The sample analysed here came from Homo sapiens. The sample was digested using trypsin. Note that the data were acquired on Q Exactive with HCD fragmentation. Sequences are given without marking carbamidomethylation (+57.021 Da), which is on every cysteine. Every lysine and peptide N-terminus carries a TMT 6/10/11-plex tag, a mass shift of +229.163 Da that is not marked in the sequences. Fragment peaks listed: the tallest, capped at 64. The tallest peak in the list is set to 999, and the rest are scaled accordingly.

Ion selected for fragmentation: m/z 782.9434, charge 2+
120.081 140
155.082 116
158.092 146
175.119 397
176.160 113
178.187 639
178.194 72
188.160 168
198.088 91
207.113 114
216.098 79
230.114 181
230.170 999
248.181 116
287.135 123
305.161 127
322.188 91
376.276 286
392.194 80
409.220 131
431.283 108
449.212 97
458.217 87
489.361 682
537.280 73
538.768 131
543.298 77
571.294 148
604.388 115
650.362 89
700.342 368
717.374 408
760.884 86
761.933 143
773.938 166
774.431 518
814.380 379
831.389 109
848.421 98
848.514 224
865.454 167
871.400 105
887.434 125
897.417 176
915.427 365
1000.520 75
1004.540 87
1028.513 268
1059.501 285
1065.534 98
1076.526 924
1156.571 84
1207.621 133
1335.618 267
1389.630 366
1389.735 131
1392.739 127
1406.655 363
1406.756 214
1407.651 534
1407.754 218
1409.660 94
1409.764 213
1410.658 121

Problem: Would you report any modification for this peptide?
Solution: No modifications to list.

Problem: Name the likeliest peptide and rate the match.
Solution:
1. SREDMIDIK (prob. 99%)

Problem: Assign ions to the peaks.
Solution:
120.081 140 ?
155.082 116 ?
158.092 146 ?
175.119 397 ?
176.160 113 ?
178.187 639 ?
178.194 72 ?
188.160 168 ?
198.088 91 ?
207.113 114 ?
216.098 79 ?
230.114 181 ?
230.170 999 intact tag
248.181 116 ?
287.135 123 ?
305.161 127 ?
322.188 91 ?
376.276 286 y1+
392.194 80 ?
409.220 131 ?
431.283 108 ?
449.212 97 ?
458.217 87 ?
489.361 682 y2+
537.280 73 ?
538.768 131 b7++
543.298 77 ?
571.294 148 ?
604.388 115 y3+
650.362 89 ?
700.342 368 b4-NH3+
717.374 408 b4+
760.884 86 ?
761.933 143 ?
773.938 166 precursor-H2O++
774.431 518 precursor-NH3++
814.380 379 ?
831.389 109 b5-NH3+
848.421 98 b5+
848.514 224 y5+
865.454 167 ?
871.400 105 ?
887.434 125 ?
897.417 176 ?
915.427 365 ?
1000.520 75 ?
1004.540 87 ?
1028.513 268 ?
1059.501 285 b7-NH3+
1065.534 98 ?
1076.526 924 b7+
1156.571 84 ?
1207.621 133 ?
1335.618 267 ?
1389.630 366 ?
1389.735 131 ?
1392.739 127 ?
1406.655 363 ?
1406.756 214 ?
1407.651 534 ?
1407.754 218 ?
1409.660 94 ?
1409.764 213 ?
1410.658 121 ?